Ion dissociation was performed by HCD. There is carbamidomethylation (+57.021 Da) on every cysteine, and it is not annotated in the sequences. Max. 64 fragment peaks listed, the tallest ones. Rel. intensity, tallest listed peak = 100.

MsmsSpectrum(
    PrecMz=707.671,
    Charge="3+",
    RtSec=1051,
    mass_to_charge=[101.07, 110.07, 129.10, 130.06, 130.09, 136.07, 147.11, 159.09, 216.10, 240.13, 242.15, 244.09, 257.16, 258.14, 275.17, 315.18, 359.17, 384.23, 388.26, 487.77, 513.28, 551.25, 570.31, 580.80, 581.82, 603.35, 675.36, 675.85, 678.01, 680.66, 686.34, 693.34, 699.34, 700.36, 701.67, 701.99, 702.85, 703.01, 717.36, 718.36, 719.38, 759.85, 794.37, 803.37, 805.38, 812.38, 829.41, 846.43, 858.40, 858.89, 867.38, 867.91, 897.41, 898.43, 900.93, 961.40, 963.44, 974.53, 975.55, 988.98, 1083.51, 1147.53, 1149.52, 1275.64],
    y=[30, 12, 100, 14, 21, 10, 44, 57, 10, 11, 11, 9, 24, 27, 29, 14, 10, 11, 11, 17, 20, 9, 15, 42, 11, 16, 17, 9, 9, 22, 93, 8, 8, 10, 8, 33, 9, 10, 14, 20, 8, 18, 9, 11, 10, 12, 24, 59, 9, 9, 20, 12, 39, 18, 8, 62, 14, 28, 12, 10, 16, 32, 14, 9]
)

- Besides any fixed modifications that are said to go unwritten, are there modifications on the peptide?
  Yes, namely oxidation on M6.

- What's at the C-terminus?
  Lysine, written K.

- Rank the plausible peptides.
  RQVEGM[+15.9949]EDWKQDSQLQK
P(correct): 99%
Not ruled out: none in contention

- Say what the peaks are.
  y1 147.11 | y2 275.17 | y3 388.26 | y5 603.35 | y6 718.36 | y7 846.43 | y8 974.53 | y8(2+) 487.77 | y9(2+) 580.80 | y10 1275.64 | y11(2+) 702.85 | b3 384.23 | b4 513.28 | b5 570.31 | b6(2+) 359.17 | b8 961.40 | b13(2+) 803.37 | b14(2+) 867.38 | y1-H2O 129.10 | y1-NH3 130.09 | y2-H2O 257.16 | y2-NH3 258.14 | y6-H2O 700.36 | y7-NH3 829.41 | b8-CH4SO 897.41 | parent-CH4SO(3+) 686.34 | parent-H2O(3+) 701.67 | parent-NH3(3+) 701.99 | int. SQ 216.10 | int. QL 242.15 | int. QD 244.09 | int. WK 315.18 | imm(Q) 101.07 | imm(W) 159.09

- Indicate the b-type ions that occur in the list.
  b3, b4, b5, b6, b8, b13 and b14.